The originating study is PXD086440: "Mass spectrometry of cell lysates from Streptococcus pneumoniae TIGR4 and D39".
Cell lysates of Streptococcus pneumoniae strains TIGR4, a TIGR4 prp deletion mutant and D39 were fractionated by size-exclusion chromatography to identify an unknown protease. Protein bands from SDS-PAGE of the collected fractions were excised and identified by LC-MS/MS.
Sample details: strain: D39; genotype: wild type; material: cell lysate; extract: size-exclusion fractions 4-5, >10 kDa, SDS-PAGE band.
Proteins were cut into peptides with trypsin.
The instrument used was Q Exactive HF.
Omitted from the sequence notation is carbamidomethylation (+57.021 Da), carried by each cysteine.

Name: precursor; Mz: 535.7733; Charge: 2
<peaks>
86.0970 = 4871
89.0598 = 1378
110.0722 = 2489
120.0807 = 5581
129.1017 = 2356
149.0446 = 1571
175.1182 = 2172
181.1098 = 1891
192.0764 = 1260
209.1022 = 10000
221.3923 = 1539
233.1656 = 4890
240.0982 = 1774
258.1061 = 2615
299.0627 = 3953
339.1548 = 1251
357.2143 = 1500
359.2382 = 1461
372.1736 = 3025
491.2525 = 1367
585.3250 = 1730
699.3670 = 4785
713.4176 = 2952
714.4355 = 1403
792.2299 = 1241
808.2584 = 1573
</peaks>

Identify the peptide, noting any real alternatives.
AHYPQDAIR
Conf.: almost certain

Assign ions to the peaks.
86.0970 is imm L/I | 110.0722 is imm H | 175.1182 is y1 | 181.1098 is a2 | 209.1022 is b2 | 359.2382 is y3